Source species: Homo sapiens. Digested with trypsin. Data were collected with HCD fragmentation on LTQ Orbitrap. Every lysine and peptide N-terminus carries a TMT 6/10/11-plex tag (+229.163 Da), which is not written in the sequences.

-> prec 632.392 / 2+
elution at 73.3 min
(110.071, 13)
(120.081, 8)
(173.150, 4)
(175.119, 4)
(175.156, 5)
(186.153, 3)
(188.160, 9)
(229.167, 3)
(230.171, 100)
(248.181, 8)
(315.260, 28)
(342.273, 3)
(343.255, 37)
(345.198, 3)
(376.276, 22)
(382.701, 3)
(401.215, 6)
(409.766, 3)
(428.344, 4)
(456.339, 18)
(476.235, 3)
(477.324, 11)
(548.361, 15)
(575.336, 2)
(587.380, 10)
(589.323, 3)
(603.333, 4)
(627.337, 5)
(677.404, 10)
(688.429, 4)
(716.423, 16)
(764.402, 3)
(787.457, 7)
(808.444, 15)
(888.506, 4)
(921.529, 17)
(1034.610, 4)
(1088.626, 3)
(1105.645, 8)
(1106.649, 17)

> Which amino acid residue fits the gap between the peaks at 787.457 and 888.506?
The observed gap, 101.049, agrees with the residue mass of threonine (T), 101.048.

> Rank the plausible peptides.
IIMEATK
Conf.: confident

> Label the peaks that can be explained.
whole tag = 230.171 | a1 = 315.260 | b1 = 343.255 | y1 = 376.276 | a2 = 428.344 | b2 = 456.339 | y2 = 477.324 | y3 = 548.361 | b3 = 587.380 | y4 = 677.404 | a4 = 688.429 | b4 = 716.423 | b5 = 787.457 | y5 = 808.444 | b6 = 888.506 | y6 = 921.529

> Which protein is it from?
DNA polymerase kappa (POLK, Q9UBT6), residues 39 to 45.

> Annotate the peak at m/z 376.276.
The signal at m/z 376.276 corresponds to y1, namely the last residue (K), charge 1+.